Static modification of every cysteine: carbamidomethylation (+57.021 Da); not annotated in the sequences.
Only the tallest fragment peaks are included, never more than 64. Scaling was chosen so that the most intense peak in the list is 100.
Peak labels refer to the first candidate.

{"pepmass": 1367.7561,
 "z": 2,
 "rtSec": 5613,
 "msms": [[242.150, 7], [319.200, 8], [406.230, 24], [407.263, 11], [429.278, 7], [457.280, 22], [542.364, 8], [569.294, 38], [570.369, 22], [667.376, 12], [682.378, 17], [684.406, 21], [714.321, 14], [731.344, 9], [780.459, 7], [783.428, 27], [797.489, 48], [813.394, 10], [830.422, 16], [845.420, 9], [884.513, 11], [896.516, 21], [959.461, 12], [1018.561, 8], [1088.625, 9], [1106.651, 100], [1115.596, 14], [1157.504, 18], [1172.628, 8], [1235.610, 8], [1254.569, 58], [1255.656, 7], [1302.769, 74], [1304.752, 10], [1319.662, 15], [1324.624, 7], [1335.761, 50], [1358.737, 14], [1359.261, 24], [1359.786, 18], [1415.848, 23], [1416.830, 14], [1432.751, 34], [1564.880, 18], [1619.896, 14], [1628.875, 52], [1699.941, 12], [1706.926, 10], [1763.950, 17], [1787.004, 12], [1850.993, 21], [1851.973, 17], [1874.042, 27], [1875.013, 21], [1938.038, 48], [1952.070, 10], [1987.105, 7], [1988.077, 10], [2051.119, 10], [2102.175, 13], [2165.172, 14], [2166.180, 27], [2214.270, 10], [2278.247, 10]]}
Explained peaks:
242.150,internal GAI
319.200,y3+
406.230,y4+
407.263,internal LPVP
457.280,b5+
542.364,a6+
569.294,y5+
570.369,b6+
667.376,b7-NH3+
682.378,y6+
684.406,b7+
780.459,b8-NH3+
783.428,y7+
797.489,b8+
884.513,b9+
896.516,y8+
1018.561,b21-NH3++
1088.625,y10-H2O+
1106.651,y10+
1115.596,b12+
1172.628,b13+
1302.769,y12+
1319.662,b14+
1335.761,prec-CH4SO++
1358.737,prec-H2O++
1359.261,prec-NH3++
1415.848,y13+
1432.751,b15+
1564.880,b17-CH4SO+
1619.896,y15+
1628.875,b17+
1706.926,y16+
1763.950,y17+
1787.004,y18-CH4SO+
1850.993,y18+
1874.042,y19-CH4SO+
1938.038,y19+
1952.070,b20+
1987.105,y20-CH4SO+
2051.119,y20+
2165.172,y21+
2166.180,y21+ 13C
2278.247,y22+
Rank 1: SKGAILNISSGSGM(ox)LPVPLLTIYSATK, probability 0.99
PTMs: oxidation on M14; Precursor error: -0.4 ppm; Explained intensity: 76%; Backbone bonds with an ion: 18 of 26; Protein: Very-long-chain 3-oxoacyl-CoA reductase (HSD17B12, Q53GQ0); Observed mass: 2733.498 Da; Order taken from the database: S1-I5, P16-V17, P18-L19, A25-K27

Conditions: The sample is from Homo sapiens. Conditions of this sample: material: anti-Flag immunoprecipitate from whole-cell lysate; extract: Flag affinity pull-down, SDS-PAGE gel bands. The proteins were cleaved with trypsin. Spectra were recorded on Q Exactive HF using HCD fragmentation.